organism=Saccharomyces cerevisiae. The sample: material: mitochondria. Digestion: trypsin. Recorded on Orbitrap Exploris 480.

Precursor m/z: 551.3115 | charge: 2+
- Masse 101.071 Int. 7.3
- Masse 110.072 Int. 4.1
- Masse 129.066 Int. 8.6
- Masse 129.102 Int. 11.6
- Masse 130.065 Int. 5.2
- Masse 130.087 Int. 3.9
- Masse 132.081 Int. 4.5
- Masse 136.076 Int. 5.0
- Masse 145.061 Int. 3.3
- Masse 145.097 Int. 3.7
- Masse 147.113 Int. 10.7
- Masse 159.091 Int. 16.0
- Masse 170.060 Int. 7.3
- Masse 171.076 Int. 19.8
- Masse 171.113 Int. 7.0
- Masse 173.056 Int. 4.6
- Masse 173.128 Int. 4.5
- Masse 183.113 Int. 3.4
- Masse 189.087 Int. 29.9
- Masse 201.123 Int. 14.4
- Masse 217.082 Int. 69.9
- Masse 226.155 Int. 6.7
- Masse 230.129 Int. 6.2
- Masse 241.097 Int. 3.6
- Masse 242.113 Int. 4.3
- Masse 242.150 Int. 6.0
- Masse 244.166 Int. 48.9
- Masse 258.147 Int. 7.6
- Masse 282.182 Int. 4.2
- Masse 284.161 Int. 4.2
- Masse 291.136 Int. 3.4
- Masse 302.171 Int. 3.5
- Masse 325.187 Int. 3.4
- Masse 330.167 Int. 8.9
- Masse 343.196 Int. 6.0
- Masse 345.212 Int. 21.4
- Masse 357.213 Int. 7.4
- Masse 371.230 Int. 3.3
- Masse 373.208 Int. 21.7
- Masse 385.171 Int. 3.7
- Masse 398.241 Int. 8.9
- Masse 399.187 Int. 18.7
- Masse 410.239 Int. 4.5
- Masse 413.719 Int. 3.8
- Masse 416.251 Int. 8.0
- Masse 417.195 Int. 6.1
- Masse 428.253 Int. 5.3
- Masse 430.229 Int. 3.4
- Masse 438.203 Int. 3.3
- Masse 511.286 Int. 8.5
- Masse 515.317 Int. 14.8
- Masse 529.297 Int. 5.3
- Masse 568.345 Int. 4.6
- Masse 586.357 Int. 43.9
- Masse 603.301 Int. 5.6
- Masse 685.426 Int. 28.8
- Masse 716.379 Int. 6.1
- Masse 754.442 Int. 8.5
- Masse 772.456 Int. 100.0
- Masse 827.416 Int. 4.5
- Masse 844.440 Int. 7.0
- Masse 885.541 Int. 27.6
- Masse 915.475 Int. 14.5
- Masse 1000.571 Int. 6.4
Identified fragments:
- y1-18, 129.102
- y1-17, 130.087
- y1, 147.113
- internal VA, 171.113
- internal IS-28, 173.128
- internal IS-18, 183.113
- a2, 189.087
- internal IS, 201.123
- b2, 217.082
- y2-18, 226.155
- internal AVA, 242.150
- y2, 244.166
- internal SVA, 258.147
- a3, 302.171
- b3, 330.167
- internal AVAT, 343.196
- y3, 345.212
- internal SVAV, 357.213
- internal ISVA, 371.230
- y4-18, 398.241
- b4-18, 399.187
- y4, 416.251
- b4, 417.195
- y5, 515.317
- y6-18, 568.345
- y6, 586.357
- y7, 685.426
- y8-18, 754.442
- y8, 772.456
- y9, 885.541
- y10, 1000.571
Candidate: TDISVAVATPK (0.99)
Formula: C48H84N12O17 | Mass error: +0.6 ppm | Explained intensity: 72% | Bonds covered: 10 of 10 | Protein match: Dihydrolipoyllysine-residue succinyltransferase component of 2-oxoglutarate dehydrogenase complex, mitochondrial (KGD2, P19262) | Location: 326-336 | Observed mass: 1100.608 Da | Specificity: one end was not made by the enzyme | Stretches of unproven order: none